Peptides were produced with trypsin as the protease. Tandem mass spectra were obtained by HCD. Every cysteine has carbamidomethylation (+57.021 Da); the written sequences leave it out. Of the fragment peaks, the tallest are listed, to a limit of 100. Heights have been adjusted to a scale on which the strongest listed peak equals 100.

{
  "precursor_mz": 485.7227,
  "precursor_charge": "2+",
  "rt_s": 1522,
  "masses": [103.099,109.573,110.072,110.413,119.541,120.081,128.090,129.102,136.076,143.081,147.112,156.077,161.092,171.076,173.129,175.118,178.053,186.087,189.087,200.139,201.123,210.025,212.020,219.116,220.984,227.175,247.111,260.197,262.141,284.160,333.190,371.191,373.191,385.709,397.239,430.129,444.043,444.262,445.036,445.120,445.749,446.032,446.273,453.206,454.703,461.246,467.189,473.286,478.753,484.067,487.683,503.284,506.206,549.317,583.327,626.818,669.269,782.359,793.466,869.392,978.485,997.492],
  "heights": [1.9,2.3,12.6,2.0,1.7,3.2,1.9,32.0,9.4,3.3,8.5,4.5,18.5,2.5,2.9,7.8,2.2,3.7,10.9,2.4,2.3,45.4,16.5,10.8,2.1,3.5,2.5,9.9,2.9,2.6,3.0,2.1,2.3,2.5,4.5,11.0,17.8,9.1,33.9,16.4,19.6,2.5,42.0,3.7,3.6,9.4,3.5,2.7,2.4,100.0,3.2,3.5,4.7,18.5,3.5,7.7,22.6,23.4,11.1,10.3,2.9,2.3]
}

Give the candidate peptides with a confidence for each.
1. TSLYDEDK (prob. 99%)

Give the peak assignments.
129.102: y1-H2O
136.076: imm Y
147.112: y1
161.092: a2
171.076: b2-H2O
189.087: b2
262.141: y2
284.160: b3-H2O
506.206: y4
669.269: y5
782.359: y6
869.392: y7

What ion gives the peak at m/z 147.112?
Ion y1 is the peak at m/z 147.112: the last residue (K), charge 1+.

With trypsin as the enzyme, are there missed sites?
Zero.